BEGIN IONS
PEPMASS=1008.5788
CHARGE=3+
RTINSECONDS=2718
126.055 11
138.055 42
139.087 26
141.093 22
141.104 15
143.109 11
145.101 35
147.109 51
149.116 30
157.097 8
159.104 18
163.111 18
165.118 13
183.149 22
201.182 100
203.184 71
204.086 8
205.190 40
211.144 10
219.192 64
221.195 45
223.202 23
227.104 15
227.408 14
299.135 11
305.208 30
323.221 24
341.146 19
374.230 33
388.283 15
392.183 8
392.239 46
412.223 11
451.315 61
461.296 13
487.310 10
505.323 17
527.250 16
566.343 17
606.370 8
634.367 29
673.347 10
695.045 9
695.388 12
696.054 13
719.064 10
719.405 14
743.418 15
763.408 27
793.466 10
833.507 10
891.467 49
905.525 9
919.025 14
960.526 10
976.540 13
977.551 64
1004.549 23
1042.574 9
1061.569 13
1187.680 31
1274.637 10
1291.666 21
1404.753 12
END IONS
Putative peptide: [+304.2054]-SIEEQLGTEIK[+304.2054]PIPSNIDK[+304.2054]
Certainty: 0.99
PTMs: an iTRAQ 8-plex tag on the N-terminus, an iTRAQ 8-plex tag on K11 and an iTRAQ 8-plex tag on K19 | Formula: C113[13C]21H227N32[15N]3O42 | Calculated monoisotopic mass: 3022.7318 Da | Error: -5.7 ppm | Matched intensity: 34% | Bond coverage: 14 of 18 | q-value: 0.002 | Source protein: Probable ATP-dependent RNA helicase DDX6 (DDX6, A0A452G600) | Organism: Capra hircus | Precursor neutral mass: 3022.715 Da | Order not shown by the fragments: T8-E9, P12-I13, P14-S15, N16-I17
Explained peaks: 299.14 = int(PSN); 305.21 = intact tag; 392.24 = b1; 451.32 = y1; 487.31 = b2-H2O; 505.32 = b2; 566.34 = y2; 606.37 = a3; 634.37 = b3; 763.41 = b4; 793.47 = y4; 891.47 = b5; 919.03 = b11^2+; 960.53 = y6-NH3; 977.55 = y6; 1004.55 = b6; 1061.57 = b7; 1187.68 = y8; 1274.64 = b9-NH3; 1291.67 = b9; 1404.75 = b10

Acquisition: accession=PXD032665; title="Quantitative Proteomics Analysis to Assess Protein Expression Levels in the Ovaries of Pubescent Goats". Sample origin: Capra hircus. The digest was prepared with trypsin. Which instrument? Q Exactive HF.